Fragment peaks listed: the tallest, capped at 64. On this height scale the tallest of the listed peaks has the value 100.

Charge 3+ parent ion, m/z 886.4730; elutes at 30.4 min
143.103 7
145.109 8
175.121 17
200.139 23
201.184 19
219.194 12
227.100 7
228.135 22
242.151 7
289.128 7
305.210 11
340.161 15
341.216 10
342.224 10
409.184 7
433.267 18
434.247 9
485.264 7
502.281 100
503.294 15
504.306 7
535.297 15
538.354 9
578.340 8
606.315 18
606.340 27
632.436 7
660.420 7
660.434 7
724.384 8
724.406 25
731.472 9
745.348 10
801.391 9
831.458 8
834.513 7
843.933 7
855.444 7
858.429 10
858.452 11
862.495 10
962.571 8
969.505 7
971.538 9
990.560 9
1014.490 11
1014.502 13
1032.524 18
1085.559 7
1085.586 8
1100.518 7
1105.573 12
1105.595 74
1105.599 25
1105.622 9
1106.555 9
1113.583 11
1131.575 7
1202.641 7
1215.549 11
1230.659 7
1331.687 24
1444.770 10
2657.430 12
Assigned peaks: y1 +R (175.121); y6 (724.406); y7 +M (855.444); y8 +N (969.505); y9 +M (1100.518); y10 +D (1215.549); b1 +(itraq8)-E (434.247); b2 +T (535.297); b3 +A (606.340); b5 +PQ (831.458); b7 +NS (1032.524); b8 +V (1131.575); b9 +V (1230.659); b7-H2O (1014.502); b8-H2O (1113.583); a3 (578.340); int PQN (340.161); cleaved tag (305.210)
First choice: (itraq8)-ETAPQNSVVIVDMNMPNQPLR, high
PTMs: an iTRAQ 8-plex tag on the N-terminus | Mass error: +13.2 ppm | Matched intensity: 26% | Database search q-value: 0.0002 | Residues whose order the peaks leave open: P4-Q5, N6-S7, I10-V11, P16-L20

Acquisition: Biological source: Arachis hypogaea. Sample conditions: run type: fraction series; material: shell; extract: high-pH reversed-phase peptide fraction; itraq channels: mixed treatment conditions. Protein cleavage by trypsin. Instrument used: TripleTOF 5600.